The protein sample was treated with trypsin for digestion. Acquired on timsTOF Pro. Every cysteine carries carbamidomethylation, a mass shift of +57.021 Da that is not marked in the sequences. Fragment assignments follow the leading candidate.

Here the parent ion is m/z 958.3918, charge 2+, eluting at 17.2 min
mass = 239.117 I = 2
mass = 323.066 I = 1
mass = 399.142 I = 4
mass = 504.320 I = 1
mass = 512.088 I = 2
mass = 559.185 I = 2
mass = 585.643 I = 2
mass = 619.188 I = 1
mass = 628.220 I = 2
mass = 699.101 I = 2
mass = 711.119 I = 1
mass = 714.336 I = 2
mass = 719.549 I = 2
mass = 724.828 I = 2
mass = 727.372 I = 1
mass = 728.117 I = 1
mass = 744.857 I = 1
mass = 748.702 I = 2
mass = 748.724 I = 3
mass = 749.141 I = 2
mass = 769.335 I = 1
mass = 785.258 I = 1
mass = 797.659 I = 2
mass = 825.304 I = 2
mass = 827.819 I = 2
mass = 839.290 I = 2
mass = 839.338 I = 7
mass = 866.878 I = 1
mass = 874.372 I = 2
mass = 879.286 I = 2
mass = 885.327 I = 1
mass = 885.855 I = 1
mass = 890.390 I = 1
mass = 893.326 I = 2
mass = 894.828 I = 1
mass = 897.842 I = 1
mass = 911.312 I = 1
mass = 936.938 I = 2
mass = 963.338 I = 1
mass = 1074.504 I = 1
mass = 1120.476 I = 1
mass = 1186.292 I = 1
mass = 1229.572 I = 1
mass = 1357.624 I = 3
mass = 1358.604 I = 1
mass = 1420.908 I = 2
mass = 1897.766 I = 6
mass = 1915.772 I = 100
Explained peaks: 714.336 y6, 874.372 y7 +C, 1074.504 y9 +SI, 1357.624 y12 +PEG, 839.338 y14 2+ +CC, 239.117 b2 +TH, 399.142 b3 +C, 559.185 b4 +C, 785.258 b6 +PE, 885.327 b15 2+, 911.312 b8-H2O, 1915.772 precursor
Interpretation: THCCPEGSICDVEHSK
Confidence: 90%
Mods: only the fixed ones | Elemental formula: C75H118N24O29S3 | Calculated monoisotopic mass: 1914.7659 Da | Share of listed intensity explained: 69% | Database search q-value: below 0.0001 | Observed mass: 1914.769 Da | Residues whose order the peaks leave open: T1-H2, P5-E6, S8-I9, D11-S15